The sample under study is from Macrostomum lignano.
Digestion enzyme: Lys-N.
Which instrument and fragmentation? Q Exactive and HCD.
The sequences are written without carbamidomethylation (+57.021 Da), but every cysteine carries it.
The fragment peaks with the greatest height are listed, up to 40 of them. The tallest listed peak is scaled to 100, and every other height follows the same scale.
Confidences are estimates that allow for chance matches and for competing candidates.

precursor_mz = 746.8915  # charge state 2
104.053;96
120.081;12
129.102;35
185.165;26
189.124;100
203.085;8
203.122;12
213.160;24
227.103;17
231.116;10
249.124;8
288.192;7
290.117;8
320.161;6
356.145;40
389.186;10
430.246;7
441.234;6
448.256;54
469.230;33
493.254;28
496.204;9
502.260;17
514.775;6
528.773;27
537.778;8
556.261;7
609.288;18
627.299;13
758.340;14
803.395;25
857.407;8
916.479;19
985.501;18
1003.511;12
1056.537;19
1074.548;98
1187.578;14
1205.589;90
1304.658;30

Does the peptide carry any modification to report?
No, none.

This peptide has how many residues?
Residues: 14.

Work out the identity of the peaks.
189.124 y(2) +LG, 288.192 y(3) +V, 448.256 b(4), 803.395 b(7) +PEE, 916.479 b(8) +I, 1003.511 b(9) +S, 502.260 b(9)^2+, 1074.548 b(10) +A, 537.778 b(10)^2+, 1205.589 b(11) +M, 1304.658 b(12) +V, 430.246 b(4)-18, 985.501 b(9)-18, 493.254 b(9)-18^2+, 1056.537 b(10)-18, 528.773 b(10)-18^2+, 1187.578 b(11)-18, 185.165 int VL-28, 203.085 int AM, 203.122 int MV-28, 213.160 int VL, 227.103 int PE, 231.116 int MV, 249.124 int TF, 290.117 int SAM, 320.161 int TFA, 356.145 int PEE, 389.186 int SAMV, 469.230 int PEEI, 556.261 int PEEIS, 627.299 int PEEISA, 104.053 immonium M, 120.081 immonium F

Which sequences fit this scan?
1) KTFAPEEISAMVLG | 0.99

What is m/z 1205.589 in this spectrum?
For m/z 1205.589, the assignment is b(11): the first 11 residues (KTFAPEEISAM), charge 1+.

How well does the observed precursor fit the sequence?
Compared with the calculated m/z (746.8894), the error amounts to +2.8 ppm.

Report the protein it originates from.
BiP (A0A1I8H5I1), residues 157 to 170; number of other genes with the same peptide: 2.